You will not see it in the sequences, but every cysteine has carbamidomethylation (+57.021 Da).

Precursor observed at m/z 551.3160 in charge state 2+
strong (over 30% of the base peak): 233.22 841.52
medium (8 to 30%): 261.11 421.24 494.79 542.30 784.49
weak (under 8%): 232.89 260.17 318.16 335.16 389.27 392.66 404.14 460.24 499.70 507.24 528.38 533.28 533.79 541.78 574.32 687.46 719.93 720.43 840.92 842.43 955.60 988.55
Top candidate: LFGPINAEIK
Match probability: 99%
Modified residues: none; Elemental formula: C52H84N12O14; Share of listed intensity explained: 92%; Bond coverage: 8 of 9; Protein match: Cyclic nucleotide-binding domain-containing protein (AB1Y20_006980, A0AB34J013); Position in protein: 331-340; Residues the ladder does not order: P4-I5
Marked peaks:
260.17,y2 +IK
389.27,y3 +E
460.24,y4 +A
574.32,y5 +N
784.49,y7 +PI
392.66,y7^2
841.52,y8 +G
421.24,y8^2
988.55,y9 +F
494.79,y9^2
261.11,b2 +LF
318.16,b3 +G
528.38,b5 +PI
842.43,b8 +NAE
955.60,b9 +I
335.16,y6-H2O^2
233.22,a2
542.30,precursor-H2O^2

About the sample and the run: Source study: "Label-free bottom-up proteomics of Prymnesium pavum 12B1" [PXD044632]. Sample source (organism): Prymnesium parvum. Conditions of this sample: strain: 12B1; material: lyophilized cell pellet; extract: tryptic peptides (urea/SDS lysate). Proteins were proteolysed with trypsin. MS instrument: Orbitrap Fusion | fragmentation: CID. Low-resolution MS/MS; allow 0.5 m/z on fragment masses.